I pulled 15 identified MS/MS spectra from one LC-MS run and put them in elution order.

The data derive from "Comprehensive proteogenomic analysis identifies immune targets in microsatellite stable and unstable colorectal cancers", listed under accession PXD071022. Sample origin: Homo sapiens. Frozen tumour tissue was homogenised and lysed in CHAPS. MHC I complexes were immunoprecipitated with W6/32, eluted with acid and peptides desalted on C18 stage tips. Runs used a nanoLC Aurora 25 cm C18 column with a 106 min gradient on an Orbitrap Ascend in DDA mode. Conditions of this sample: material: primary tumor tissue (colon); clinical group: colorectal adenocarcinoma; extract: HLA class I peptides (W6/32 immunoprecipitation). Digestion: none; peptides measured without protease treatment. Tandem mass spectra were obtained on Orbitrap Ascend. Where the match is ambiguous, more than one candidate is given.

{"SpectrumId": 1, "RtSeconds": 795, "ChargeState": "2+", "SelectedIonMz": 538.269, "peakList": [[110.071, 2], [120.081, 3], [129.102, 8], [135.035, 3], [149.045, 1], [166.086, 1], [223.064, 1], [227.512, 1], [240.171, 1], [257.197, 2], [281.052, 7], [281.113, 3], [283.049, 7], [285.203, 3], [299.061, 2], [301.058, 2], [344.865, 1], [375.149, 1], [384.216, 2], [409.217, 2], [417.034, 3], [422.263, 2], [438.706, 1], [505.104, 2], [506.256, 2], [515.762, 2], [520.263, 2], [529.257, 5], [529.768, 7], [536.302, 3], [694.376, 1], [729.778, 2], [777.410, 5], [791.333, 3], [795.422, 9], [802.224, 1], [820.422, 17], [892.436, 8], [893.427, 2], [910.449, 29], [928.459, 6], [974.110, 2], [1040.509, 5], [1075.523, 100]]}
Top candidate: RKHNTGTDF
Confidence: very high
Other possibilities: none close
Bonds covered: 6 of 8
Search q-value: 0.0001
Source protein: Deubiquitinating protein VCPIP1 (VCPIP1, Q96JH7)
Ion assignments: 110.071 is Imm-H, 120.081 is Imm-F, 166.086 is y1, 281.113 is y2, 285.203 is b2, 375.149 is internal-TGTD, 422.263 is b3, 529.257 is p-H2O 2+, 536.302 is b4, 694.376 is b6, 777.410 is b7-H2O, 791.333 is y7, 795.422 is b7, 892.436 is b8-H2O, 893.427 is b8-NH3, 910.449 is b8, 1075.523 is p

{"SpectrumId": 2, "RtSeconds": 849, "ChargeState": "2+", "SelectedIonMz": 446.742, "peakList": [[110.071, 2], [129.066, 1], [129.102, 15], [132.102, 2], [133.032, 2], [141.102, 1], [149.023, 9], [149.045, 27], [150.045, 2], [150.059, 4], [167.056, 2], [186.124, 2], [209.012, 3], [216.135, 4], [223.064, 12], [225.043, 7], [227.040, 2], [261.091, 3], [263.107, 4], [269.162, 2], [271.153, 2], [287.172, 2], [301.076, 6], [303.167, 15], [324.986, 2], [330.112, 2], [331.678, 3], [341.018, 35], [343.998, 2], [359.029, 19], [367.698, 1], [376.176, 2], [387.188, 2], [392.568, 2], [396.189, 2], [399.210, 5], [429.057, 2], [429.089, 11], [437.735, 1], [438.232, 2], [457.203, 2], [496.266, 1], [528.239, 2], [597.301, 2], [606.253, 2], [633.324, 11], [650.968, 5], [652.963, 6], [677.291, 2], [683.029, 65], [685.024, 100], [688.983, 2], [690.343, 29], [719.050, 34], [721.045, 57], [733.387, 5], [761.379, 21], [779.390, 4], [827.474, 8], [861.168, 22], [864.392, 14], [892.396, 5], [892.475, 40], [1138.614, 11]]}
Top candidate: NRQPHGAL
Confidence: high
Other possibilities: none close
Bonds covered: 6 of 7
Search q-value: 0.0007
Source protein: Histone demethylase UTY (UTY, O14607)
Ion assignments: 110.071 is Imm-H, 132.102 is y1, 271.153 is b2, 399.210 is b3, 437.735 is p-H2O 2+, 438.232 is p-NH3 2+, 496.266 is b4, 633.324 is b5, 690.343 is b6, 733.387 is a7, 761.379 is b7, 892.475 is p

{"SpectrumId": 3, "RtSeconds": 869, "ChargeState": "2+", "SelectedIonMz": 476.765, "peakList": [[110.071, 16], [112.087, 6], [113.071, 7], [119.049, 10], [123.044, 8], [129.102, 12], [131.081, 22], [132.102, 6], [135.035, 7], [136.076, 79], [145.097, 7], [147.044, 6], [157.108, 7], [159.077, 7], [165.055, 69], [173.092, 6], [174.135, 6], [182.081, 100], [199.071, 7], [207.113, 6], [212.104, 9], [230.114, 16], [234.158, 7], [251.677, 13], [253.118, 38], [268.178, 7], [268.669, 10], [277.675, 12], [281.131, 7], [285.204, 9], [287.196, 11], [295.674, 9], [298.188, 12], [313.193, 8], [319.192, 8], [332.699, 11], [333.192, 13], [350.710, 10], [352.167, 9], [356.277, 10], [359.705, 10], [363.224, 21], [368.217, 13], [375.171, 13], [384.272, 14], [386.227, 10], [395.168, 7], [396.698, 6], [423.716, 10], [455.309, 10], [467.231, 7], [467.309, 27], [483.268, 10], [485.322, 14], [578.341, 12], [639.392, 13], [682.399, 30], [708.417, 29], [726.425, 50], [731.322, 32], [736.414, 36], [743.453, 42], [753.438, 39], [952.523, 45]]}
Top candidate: RKVTQSAY
Confidence: very high
Other possibilities: none close
Bonds covered: 5 of 7
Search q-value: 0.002
Source protein: Mitochondrial inner membrane m-AAA protease component AFG3L2 (AFG3L2, Q9Y4W6)
Ion assignments: 112.087 is Imm-R-NH3, 136.076 is Imm-Y, 182.081 is y1, 234.158 is b4-H2O 2+, 253.118 is y2, 268.178 is b2-NH3, 285.204 is b2, 298.188 is b5-H2O 2+, 350.710 is b6 2+, 356.277 is a3, 384.272 is b3, 386.227 is b7 2+, 467.309 is b4-H2O, 485.322 is b4, 682.399 is b6-H2O, 753.438 is b7-H2O, 952.523 is p

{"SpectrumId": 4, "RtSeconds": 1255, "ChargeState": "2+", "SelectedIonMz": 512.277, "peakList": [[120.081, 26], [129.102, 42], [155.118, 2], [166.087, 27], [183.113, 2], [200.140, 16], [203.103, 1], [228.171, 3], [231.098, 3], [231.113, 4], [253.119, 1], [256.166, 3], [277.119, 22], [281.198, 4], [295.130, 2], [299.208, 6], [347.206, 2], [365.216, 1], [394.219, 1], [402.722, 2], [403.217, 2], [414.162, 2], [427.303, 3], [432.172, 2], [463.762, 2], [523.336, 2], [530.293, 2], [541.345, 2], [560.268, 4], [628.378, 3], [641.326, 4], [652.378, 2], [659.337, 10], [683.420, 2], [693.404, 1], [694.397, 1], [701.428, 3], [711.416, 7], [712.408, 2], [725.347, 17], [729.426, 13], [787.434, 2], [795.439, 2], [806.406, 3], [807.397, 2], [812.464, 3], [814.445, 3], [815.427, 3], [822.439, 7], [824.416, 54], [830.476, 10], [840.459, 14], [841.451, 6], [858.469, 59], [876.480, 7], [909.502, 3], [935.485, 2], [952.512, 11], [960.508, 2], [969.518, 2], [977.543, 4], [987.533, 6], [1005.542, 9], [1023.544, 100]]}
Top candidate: AKVKNSTEF
Confidence: very high
Other possibilities: none close
Bonds covered: 8 of 8
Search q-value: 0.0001
Source protein: Nucleolar protein 8 (NOL8, Q76FK4)
Ion assignments: 120.081 is Imm-F, 166.087 is y1, 183.113 is b2-NH3, 200.140 is b2, 203.103 is internal-TE-CO, 228.171 is internal-KV, 231.098 is internal-TE, 277.119 is y2-H2O, 281.198 is b3-H2O, 295.130 is y2, 299.208 is b3, 365.216 is b7 2+, 427.303 is b4, 432.172 is internal-NSTE, 523.336 is b5-H2O, 541.345 is b5, 628.378 is b6, 701.428 is a7, 711.416 is b7-H2O, 725.347 is y6, 729.426 is b7, 806.406 is y7-H2O, 824.416 is y7, 830.476 is a8, 840.459 is b8-H2O, 858.469 is b8, 935.485 is y8-NH3, 952.512 is y8, 1023.544 is p

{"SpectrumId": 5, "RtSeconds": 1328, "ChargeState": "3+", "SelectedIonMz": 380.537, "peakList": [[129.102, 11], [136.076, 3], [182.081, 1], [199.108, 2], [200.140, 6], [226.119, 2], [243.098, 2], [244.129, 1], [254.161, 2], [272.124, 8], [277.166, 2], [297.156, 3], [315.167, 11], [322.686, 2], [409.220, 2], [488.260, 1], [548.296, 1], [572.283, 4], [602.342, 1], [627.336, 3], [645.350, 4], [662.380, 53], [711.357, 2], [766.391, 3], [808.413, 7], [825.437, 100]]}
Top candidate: AKDPRYARY
Confidence: very high
Other possibilities: none close
Bonds covered: 5 of 8
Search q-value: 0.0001
Source protein: WASH complex subunit 3 (WASHC3, Q9Y3C0)
Ion assignments: 136.076 is Imm-Y, 182.081 is y1, 200.140 is b2, 244.129 is internal-KD, 254.161 is internal-PR, 297.156 is b3-H2O, 315.167 is b3, 409.220 is y3, 488.260 is internal-PRYA, 572.283 is y4, 711.357 is y5-NH3, 808.413 is y6-NH3, 825.437 is y6

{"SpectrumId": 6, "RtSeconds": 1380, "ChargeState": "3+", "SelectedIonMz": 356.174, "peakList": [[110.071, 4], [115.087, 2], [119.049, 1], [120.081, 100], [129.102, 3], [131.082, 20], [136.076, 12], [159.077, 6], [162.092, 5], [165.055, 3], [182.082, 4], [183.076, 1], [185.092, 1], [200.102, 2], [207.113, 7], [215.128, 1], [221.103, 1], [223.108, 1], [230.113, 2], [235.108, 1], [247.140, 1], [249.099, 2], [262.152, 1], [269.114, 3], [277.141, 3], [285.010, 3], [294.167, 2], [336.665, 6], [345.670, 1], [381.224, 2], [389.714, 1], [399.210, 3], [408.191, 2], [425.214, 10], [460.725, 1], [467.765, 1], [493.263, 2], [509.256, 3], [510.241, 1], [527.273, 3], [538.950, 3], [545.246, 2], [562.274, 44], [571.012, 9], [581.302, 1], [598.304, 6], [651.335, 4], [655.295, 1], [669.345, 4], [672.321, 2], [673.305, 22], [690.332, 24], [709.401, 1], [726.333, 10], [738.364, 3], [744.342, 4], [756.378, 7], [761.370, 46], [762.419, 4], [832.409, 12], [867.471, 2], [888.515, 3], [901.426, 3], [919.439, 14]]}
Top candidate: FSAAQHRSY
Confidence: very high
Other possibilities: none close
Bonds covered: 8 of 8
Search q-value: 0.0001
Source protein: ER membrane protein complex subunit 5 (MMGT1, Q8N4V1)
Ion assignments: 110.071 is Imm-H, 120.081 is Imm-F, 131.082 is internal-SA-CO, 136.076 is Imm-Y, 159.077 is internal-SA, 182.082 is y1, 200.102 is internal-AQ, 207.113 is a2, 230.113 is internal-SAA, 235.108 is b2, 269.114 is y2, 294.167 is internal-HR, 336.665 is y5-H2O 2+, 345.670 is y5 2+, 408.191 is y3-NH3, 425.214 is y3, 493.263 is internal-AQHR, 509.256 is internal-QHRS, 545.246 is y4-NH3, 562.274 is y4, 672.321 is y5-H2O, 673.305 is y5-NH3, 690.332 is y5, 744.342 is y6-NH3, 761.370 is y6, 832.409 is y7, 901.426 is y8-H2O, 919.439 is y8

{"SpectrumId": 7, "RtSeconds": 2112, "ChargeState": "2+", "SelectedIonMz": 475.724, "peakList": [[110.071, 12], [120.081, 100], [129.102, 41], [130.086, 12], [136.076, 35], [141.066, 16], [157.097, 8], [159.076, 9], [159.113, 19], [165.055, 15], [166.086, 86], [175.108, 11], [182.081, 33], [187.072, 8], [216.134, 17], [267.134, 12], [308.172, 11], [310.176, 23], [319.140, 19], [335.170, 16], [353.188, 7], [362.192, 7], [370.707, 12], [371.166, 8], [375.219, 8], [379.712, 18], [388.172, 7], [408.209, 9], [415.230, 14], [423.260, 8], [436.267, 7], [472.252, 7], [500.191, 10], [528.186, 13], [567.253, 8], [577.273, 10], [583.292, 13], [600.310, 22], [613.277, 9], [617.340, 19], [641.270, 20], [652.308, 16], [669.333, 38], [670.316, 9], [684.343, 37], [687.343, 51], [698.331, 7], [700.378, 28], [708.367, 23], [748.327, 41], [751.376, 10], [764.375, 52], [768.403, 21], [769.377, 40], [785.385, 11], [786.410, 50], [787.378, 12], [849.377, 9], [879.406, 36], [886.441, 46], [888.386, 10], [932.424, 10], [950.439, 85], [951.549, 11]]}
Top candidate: ADM(+15.99)GHLKY
Confidence: very high
Other possibilities: none close
Bonds covered: 6 of 7
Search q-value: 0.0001
Source protein: Proliferating cell nuclear antigen (PCNA, P12004)
Ion assignments: 110.071 is Imm-H, 136.076 is Imm-Y, 159.076 is a2, 182.081 is y1, 187.072 is b2, 308.172 is internal-GHL, 310.176 is y2, 423.260 is y3, 436.267 is internal-GHLK, 500.191 is a5, 528.186 is b5, 577.273 is b6-CH4SO, 600.310 is y5-NH3, 613.277 is a6, 617.340 is y5, 641.270 is b6, 700.378 is y6-CH4SO, 764.375 is y6, 879.406 is y7, 950.439 is p

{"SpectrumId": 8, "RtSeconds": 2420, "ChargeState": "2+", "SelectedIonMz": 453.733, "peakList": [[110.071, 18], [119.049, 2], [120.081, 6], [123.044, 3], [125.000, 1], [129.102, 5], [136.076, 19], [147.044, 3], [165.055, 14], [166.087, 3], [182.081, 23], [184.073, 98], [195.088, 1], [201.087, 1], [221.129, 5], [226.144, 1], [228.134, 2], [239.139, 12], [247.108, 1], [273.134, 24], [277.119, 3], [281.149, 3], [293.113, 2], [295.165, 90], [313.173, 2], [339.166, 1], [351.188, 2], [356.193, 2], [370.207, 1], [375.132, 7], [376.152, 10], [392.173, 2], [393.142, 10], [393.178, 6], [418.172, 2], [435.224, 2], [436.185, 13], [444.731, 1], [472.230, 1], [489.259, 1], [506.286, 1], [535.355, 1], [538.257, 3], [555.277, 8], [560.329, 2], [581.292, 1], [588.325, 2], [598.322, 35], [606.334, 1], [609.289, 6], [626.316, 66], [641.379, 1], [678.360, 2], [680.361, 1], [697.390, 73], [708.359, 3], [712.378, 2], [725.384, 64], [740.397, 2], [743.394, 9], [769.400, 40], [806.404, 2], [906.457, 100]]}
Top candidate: HGRFGAVY
Confidence: very high
Other possibilities: none close
Bonds covered: 6 of 7
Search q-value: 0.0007
Source protein: Caspase-10 (CASP10, Q92851)
Ion assignments: 110.071 is Imm-H, 120.081 is Imm-F, 136.076 is Imm-Y, 182.081 is y1, 195.088 is b2, 228.134 is internal-GAV, 281.149 is y2, 351.188 is b3, 444.731 is p-H2O 2+, 538.257 is b5-NH3, 555.277 is b5, 598.322 is a6, 609.289 is b6-NH3, 626.316 is b6, 697.390 is a7, 708.359 is b7-NH3, 712.378 is y6, 725.384 is b7, 769.400 is y7, 906.457 is p

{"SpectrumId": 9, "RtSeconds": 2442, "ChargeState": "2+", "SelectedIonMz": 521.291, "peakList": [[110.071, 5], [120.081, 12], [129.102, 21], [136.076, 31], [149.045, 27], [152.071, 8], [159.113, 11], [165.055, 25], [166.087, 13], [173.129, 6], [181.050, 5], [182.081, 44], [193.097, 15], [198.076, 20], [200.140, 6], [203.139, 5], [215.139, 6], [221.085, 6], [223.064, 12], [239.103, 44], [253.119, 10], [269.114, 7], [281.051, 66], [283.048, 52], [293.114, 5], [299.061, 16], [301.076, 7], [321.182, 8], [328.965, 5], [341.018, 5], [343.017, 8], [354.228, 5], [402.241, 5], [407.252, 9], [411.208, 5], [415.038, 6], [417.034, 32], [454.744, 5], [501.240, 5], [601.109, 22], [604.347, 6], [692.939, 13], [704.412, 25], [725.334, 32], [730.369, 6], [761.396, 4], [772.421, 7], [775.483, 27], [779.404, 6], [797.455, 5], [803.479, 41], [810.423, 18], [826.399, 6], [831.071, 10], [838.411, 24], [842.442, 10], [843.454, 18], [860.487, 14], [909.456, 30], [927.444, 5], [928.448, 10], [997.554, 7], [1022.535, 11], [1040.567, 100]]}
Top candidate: AKKGFTAVGY
Confidence: high
Other possibilities: none close
Bonds covered: 4 of 9
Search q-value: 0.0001
Source protein: ATP synthase subunit C lysine N-methyltransferase (ATPSCKMT, Q6P4H8)
Ion assignments: 120.081 is Imm-F, 136.076 is Imm-Y, 182.081 is y1, 200.140 is b2, 239.103 is y2, 402.241 is b8 2+, 704.412 is b7, 775.483 is a8, 803.479 is b8, 842.442 is y8

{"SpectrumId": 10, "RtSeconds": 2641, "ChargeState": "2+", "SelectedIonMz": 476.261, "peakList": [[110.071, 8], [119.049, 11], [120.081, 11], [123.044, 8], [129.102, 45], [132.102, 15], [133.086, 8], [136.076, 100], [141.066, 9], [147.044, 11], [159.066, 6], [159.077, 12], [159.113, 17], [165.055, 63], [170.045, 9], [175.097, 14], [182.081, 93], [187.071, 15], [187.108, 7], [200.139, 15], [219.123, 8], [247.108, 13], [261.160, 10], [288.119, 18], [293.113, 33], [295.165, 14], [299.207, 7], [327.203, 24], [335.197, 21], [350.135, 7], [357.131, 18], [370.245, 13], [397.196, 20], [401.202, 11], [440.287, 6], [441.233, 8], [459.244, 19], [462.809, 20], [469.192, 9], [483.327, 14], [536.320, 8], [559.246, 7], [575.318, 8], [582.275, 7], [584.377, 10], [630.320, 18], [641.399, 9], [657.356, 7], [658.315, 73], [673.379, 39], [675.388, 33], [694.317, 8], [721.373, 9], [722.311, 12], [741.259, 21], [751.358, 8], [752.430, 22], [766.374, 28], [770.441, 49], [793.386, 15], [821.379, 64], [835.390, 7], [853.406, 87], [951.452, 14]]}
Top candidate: AKAVLTGEY
Confidence: very high
Other possibilities: none close
Bonds covered: 6 of 8
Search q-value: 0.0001
Ion assignments: 136.076 is Imm-Y, 182.081 is y1, 200.139 is b2, 288.119 is internal-TGE, 293.113 is y2-H2O, 299.207 is internal-KAV, 350.135 is y3-H2O, 370.245 is b4, 401.202 is internal-LTGE, 469.192 is y4, 483.327 is b5, 582.275 is y5, 584.377 is b6, 641.399 is b7, 752.430 is b8-H2O, 770.441 is b8
Another precursor seems to contribute: VSDRAEYL [z=2] - 132.102 is y1, 187.108 is b2, 295.165 is y2, 658.315 is b6, 766.374 is y6, 821.379 is b7, 853.406 is y7

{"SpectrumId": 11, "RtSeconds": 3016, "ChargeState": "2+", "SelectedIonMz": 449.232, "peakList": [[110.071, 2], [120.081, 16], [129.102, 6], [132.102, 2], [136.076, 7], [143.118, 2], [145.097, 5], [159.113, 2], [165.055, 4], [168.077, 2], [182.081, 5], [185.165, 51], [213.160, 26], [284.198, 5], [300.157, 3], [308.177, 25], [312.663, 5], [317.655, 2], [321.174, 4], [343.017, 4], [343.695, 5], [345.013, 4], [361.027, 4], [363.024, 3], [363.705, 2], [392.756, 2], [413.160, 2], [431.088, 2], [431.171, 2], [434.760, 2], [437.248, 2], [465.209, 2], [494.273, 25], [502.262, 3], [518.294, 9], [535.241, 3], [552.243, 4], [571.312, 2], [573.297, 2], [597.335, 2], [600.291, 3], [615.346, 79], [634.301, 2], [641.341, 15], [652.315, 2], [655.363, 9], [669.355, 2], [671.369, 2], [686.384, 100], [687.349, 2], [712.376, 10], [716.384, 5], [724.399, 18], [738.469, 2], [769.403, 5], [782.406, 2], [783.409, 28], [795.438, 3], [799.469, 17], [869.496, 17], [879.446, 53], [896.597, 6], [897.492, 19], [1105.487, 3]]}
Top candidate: QGAFGRVY
Confidence: very high
Other possibilities: none close
Bonds covered: 6 of 7
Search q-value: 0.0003
Ion assignments: 120.081 is Imm-F, 136.076 is Imm-Y, 168.077 is b2-H2O, 182.081 is y1, 300.157 is b6-H2O 2+, 312.663 is y5-NH3 2+, 321.174 is y5 2+, 437.248 is y3, 494.273 is y4, 600.291 is b6-NH3, 641.341 is y5, 712.376 is y6, 716.384 is b7, 769.403 is y7

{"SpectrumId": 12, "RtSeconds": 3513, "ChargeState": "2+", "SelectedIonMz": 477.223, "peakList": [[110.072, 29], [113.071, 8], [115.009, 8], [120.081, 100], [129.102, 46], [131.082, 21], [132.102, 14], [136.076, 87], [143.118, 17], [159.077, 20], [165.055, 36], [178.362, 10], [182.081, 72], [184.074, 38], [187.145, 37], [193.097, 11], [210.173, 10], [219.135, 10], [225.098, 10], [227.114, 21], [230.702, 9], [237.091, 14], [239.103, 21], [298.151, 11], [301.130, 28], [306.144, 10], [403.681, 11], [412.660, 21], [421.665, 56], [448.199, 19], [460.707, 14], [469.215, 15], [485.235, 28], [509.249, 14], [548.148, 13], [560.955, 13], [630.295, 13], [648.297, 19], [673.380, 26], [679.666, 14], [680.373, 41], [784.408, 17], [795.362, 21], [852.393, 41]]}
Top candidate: TGFYHSEL
Confidence: very high
Other possibilities: none close
Bonds covered: 5 of 7
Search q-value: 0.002
Source protein: Mesoderm induction early response protein 3 (MIER3, Q7Z3K6)
Ion assignments: 110.072 is Imm-H, 120.081 is Imm-F, 131.082 is a2, 132.102 is y1, 136.076 is Imm-Y, 159.077 is b2, 306.144 is b3, 448.199 is internal-FYH, 469.215 is b4, 485.235 is y4, 630.295 is y5-H2O, 648.297 is y5, 795.362 is y6, 852.393 is y7

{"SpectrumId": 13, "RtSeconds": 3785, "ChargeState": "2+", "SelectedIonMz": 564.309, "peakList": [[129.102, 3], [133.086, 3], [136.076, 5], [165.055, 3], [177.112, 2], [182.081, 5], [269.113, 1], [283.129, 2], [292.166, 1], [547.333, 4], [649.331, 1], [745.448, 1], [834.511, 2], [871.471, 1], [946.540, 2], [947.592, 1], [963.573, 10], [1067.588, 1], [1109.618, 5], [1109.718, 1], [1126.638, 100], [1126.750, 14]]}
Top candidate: YKIAIQQTY
Confidence: high
Other possibilities: none close
Bonds covered: 3 of 8
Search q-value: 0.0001
Source protein: Fanconi anemia group J protein (BRIP1, Q9BX63)
Ion assignments: 136.076 is Imm-Y, 182.081 is y1, 283.129 is y2, 292.166 is b2, 946.540 is b8

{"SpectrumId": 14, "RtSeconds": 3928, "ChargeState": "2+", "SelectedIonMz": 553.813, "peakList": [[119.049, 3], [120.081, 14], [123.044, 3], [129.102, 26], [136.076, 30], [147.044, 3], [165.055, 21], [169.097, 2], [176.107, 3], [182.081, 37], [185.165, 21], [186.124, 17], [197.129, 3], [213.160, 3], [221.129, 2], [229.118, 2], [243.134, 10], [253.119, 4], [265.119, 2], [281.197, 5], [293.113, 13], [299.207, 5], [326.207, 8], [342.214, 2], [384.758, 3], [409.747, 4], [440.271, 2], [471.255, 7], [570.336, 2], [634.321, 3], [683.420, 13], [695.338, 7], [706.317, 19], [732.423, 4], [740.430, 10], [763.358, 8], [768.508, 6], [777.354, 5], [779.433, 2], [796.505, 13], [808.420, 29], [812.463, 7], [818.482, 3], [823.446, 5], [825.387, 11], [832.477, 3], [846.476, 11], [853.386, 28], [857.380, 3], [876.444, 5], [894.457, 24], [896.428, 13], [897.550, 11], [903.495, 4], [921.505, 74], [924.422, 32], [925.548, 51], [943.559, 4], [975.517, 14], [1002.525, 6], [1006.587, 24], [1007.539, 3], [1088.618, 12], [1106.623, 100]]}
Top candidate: GKLLRDLEY
Confidence: very high
Other possibilities: none close
Bonds covered: 6 of 8
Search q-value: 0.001
Source protein: Tripartite motif-containing protein 26 (TRIM26, Q12899)
Ion assignments: 136.076 is Imm-Y, 169.097 is b2-NH3, 182.081 is y1, 186.124 is b2, 281.197 is b3-H2O, 293.113 is y2-H2O, 299.207 is b3, 342.214 is b6 2+, 683.420 is b6, 695.338 is y5, 768.508 is a7, 796.505 is b7, 808.420 is y6, 897.550 is a8, 903.495 is y7-H2O, 921.505 is y7, 925.548 is b8, 1106.623 is p
Another precursor seems to contribute: FTARDDFAY [z=2] - 253.119 is y2, 706.317 is b6, 853.386 is b7, 857.380 is y7, 924.422 is b8

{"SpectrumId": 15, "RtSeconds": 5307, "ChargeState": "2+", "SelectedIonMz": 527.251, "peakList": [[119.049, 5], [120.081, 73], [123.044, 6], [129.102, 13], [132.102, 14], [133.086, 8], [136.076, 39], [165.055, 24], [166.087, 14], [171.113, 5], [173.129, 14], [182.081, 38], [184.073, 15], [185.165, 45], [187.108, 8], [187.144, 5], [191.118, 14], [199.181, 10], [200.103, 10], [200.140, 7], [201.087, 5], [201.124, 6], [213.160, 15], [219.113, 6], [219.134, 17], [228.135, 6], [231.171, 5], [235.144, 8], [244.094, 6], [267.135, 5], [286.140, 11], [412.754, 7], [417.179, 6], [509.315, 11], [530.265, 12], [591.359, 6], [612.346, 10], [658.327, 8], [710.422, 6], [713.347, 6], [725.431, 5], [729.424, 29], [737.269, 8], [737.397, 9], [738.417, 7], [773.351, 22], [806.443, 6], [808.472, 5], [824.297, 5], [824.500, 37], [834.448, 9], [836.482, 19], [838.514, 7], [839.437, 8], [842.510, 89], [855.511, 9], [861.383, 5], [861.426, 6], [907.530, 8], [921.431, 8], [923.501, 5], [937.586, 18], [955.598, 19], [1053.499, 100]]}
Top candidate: VADMLQDVY
Confidence: high
Other possibilities: none close
Bonds covered: 7 of 8
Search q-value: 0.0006
Ion assignments: 136.076 is Imm-Y, 171.113 is b2, 182.081 is y1, 286.140 is b3, 417.179 is b4, 530.265 is b5, 658.327 is b6, 773.351 is b7, 1053.499 is p